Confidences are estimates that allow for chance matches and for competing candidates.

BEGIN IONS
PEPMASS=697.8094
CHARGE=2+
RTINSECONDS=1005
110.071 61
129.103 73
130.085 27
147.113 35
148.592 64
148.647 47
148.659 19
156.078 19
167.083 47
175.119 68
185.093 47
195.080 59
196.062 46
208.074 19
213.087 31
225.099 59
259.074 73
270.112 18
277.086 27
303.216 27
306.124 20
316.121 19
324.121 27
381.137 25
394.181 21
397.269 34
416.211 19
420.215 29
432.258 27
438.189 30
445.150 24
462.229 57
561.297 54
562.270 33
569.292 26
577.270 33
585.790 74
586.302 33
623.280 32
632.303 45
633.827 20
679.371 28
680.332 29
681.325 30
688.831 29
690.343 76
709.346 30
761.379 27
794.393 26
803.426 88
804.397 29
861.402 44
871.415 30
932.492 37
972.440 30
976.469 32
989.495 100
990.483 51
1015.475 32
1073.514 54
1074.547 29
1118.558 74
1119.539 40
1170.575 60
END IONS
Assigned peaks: 147.113 y1+, 303.216 y2+, 432.258 y3+, 561.297 y4+, 690.343 y5+, 803.426 y6+, 989.495 y8+, 277.086 b2+, 129.103 y1-H2O+, 130.085 y1-NH3+, 213.087 b2-CH4SO+, 259.074 b2-H2O+
Peptide candidates:
1. EM(+15.99)EGELEEERK - high
Modified residues: oxidation on M2; Chemical formula: C55H91N15O25S; Calculated mass: 1393.6031 Da; Matched intensity: 25%; Backbone bonds with an ion: 8 of 10; Measured neutral mass: 1393.604 Da

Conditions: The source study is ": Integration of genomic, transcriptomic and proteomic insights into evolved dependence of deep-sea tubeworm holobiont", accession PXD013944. Conditions of this sample: organism: Paraescarpia echinospica with endosymbiont; material: trophosome; setting: deep-sea cold seep. For digestion, trypsin was used. Instrument = LTQ Orbitrap.